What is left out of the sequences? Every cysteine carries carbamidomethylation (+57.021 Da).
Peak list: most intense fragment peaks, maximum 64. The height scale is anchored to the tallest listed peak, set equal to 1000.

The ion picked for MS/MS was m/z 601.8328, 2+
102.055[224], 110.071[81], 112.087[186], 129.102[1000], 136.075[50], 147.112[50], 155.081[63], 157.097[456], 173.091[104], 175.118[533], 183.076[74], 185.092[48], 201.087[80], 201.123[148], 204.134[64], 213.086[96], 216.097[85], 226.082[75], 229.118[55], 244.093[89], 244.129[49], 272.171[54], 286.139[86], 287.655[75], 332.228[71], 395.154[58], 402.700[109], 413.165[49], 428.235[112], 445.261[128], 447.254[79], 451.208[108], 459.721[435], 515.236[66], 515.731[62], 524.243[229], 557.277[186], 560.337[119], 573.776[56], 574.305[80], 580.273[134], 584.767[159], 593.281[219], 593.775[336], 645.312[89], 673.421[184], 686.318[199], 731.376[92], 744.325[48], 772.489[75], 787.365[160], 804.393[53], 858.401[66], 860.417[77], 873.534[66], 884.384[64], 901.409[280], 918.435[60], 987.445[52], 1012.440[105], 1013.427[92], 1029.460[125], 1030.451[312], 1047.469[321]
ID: EAETVLLDKGK
P(correct): 0.90
Modified residues: none; Mass error: -3.6 ppm; Share of listed intensity explained: 24%; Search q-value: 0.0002; Source protein: protein-tyrosine-phosphatase (LOC116294928, A0A6P8HSR6); Position in protein: 121-131
Explained peaks:
a1: 102.055
y1-H2O: 129.102
y1: 147.112
a2: 173.091
b2-H2O: 183.076
b2: 201.087
y2: 204.134
y3: 332.228
b4-H2O: 413.165
y4: 447.254
y5: 560.337
y6: 673.421
y7: 772.489
y8: 873.534

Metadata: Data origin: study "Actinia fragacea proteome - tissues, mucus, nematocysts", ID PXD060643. Species of origin: Actinia fragacea. Recorded for this sample: material: nematocysts; extract: SDT buffer protein extract, trypsin digest. Proteins were cut into peptides with trypsin. The mass spectrometer used for acquisition was Q Exactive HF.